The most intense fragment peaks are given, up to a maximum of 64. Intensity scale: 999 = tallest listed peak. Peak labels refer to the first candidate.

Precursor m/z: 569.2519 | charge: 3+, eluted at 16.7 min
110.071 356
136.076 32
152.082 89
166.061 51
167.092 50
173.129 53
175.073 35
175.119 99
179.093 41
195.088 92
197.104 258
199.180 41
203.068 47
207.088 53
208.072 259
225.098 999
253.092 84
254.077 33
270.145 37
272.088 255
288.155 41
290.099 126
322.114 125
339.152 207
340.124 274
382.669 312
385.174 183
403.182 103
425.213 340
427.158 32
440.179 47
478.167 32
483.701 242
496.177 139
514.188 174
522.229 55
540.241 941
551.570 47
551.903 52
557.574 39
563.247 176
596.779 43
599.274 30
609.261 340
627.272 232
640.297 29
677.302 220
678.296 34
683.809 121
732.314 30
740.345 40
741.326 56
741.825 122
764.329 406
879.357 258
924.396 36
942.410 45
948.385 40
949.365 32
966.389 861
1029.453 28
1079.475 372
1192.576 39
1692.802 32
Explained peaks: 175.119 y1 +R; 425.213 y3 +SY; 540.241 y4 +D; 677.302 y5 +H; 339.152 y5^2+; 764.329 y6 +S; 382.669 y6^2+; 879.357 y7 +D; 440.179 y7^2+; 966.389 y8 +S; 483.701 y8^2+; 1079.475 y9 +I; 596.779 y10^2+ +I; 640.297 y11^2+ +S; 683.809 y12^2+ +S; 741.326 y13^2+ +D; 225.098 b2 +SH; 340.124 b3 +D; 427.158 b4 +S; 514.188 b5 +S; 627.272 b6 +I; 740.345 b7 +I; 942.410 b9 +SD; 1029.453 b10 +S; 522.229 y4-H2O; 948.385 y8-H2O; 949.365 y8-NH3; 732.314 y13-H2O^2+; 207.088 b2-H2O; 322.114 b3-H2O; 496.177 b5-H2O; 609.261 b6-H2O; 924.396 b9-H2O; 197.104 a2; 599.274 a6; 563.247 prec-H2O^3+; 175.073 int(SS); 203.068 int(DS); 253.092 int(HD); 270.145 int(SSI-H2O); 272.088 int(DSS-H2O); 288.155 int(SSI); 290.099 int(DSS); 403.182 int(DSSI); 110.071 immonium H; 136.076 immonium Y
Likeliest peptide: SHDSSIISDSHDSYR
Confidence in the match: almost certain, 99%
Chemical formula: C69H104N22O29; Monoisotopic mass: 1704.7340 Da; Intensity explained: 87%; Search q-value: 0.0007; Observed mass: 1704.734 Da; Residues whose order the peaks leave open: S1-H2, S13-Y14

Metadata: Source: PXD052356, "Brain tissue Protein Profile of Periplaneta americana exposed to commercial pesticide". The sample material stems from Periplaneta americana. Sample details: material: brain tissue; treatment: commercial pesticide (Laxman Rekha). Proteolytic enzyme: trypsin. Precursors were fragmented using HCD; instrument: Q Exactive.